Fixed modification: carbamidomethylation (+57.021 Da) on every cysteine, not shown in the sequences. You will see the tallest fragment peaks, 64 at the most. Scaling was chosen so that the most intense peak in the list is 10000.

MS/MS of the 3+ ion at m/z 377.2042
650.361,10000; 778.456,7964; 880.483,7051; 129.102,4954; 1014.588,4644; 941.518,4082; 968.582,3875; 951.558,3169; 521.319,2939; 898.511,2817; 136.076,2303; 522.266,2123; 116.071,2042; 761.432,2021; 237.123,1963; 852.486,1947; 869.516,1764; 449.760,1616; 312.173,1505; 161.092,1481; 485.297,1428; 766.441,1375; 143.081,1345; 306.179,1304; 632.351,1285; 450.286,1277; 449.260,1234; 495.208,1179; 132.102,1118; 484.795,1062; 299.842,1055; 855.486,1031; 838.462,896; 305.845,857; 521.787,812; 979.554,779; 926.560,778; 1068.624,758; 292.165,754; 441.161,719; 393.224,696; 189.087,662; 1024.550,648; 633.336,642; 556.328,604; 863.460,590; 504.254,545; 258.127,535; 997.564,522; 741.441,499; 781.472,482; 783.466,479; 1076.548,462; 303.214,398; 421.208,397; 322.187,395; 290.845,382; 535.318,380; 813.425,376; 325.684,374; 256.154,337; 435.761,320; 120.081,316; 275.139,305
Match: STYKEAFRK, probability 99%
Calculated mass: 1128.5928 Da
Mass error: -1.8 ppm
Intensity explained: 42%
Bond coverage: 7 of 8
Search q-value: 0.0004
Protein: Phosphomevalonate kinase (PMVK, Q15126)
Protein's organism: Homo sapiens
Neutral mass: 1128.591 Da
Ions assigned: {"650.361": "y5", "778.456": "y6", "129.102": "y1-H2O", "941.518": "y7", "521.319": "y4", "136.076": "Imm-Y", "761.432": "y6-NH3", "161.092": "a2", "632.351": "y5-H2O", "450.286": "y3", "521.787": "y8++", "189.087": "b2", "1024.550": "y8-H2O", "633.336": "y5-NH3", "504.254": "internal EAFR", "303.214": "y2", "421.208": "internal YKE", "325.684": "y5++", "120.081": "Imm-F"}

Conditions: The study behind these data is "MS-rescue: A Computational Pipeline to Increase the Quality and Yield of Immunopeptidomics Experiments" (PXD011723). The biological material was derived from Homo sapiens. No digest: the peptides were measured without adding a protease. Data acquired on Orbitrap Fusion Lumos.